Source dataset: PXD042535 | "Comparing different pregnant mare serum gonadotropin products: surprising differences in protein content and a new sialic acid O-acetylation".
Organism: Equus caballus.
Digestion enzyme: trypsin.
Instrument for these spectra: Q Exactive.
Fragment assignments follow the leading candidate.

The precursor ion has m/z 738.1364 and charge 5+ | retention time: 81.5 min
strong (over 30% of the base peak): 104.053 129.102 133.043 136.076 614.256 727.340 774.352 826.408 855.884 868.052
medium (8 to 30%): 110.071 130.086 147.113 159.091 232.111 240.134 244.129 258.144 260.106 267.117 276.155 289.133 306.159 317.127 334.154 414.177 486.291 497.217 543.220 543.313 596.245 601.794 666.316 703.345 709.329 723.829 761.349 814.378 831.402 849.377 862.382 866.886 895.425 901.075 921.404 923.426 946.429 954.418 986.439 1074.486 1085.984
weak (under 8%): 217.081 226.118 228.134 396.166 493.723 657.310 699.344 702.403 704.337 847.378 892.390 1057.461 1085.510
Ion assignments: y1 +K at 147.113 | y2 +E at 276.155 | y4 +PL at 486.291 | y5 +G at 543.313 | y6 +C[Carbamidomethyl] at 703.345 | y7 +Q at 831.402 | y8 +D at 946.429 | y9 +Q at 1074.486 | y10 2+ +K at 601.794 | y11 2+ +E at 666.316 | y12 2+ +D at 723.829 | y13 2+ +T at 774.352 | y14 2+ +Y at 855.884 | y15 2+ +M at 921.404 | y18 2+ +SEI at 1085.984 | y22 3+ at 868.052 | y23 3+ +V at 901.075 | y24 3+ +C[Carbamidomethyl] at 954.418 | b3 +EFH at 414.177 | b4 +E at 543.220 | b5 +A at 614.256 | b6 +I at 727.340 | b7 +V at 826.408 | b8 +C[Carbamidomethyl] at 986.439 | b8 2+ at 493.723 | b9 +V at 1085.510 | b15 2+ at 866.886 | b16 2+ +I at 923.426 | y1-H2O at 129.102 | y1-NH3 at 130.086 | y2-H2O at 258.144 | y7-NH3 at 814.378 | y9-NH3 at 1057.461 | y11-H2O 2+ at 657.310 | y14-NH3 2+ at 847.378 | b3-H2O at 396.166 | b5-H2O at 596.245 | b6-H2O at 709.329 | a6 at 699.344 | SE internal at 217.081 | VC[Carbamidomethyl]-CO internal at 232.111 | DK internal at 244.129 | VC[Carbamidomethyl] internal at 260.106 | C[Carbamidomethyl]VG internal at 317.127 | immonium M at 104.053 | immonium H at 110.071 | immonium C(cam) at 133.043 | immonium Y at 136.076
Likeliest peptide: EFHEAIVC[Carbamidomethyl]VGMDKSEIMYTDEKQDQC[Carbamidomethyl]GPLEK
Confidence: 99%
Modified residues: carbamidomethylation on C8 and carbamidomethylation on C26; Monoisotopic mass: 3685.6409 Da; Share of listed intensity explained: 86%; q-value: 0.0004; Source protein: Lipocalin/cytosolic fatty-acid binding domain-containing protein (LOC100050100, A0A9L0RPN5); Position in protein: 158-188; Measured neutral mass: 3685.646 Da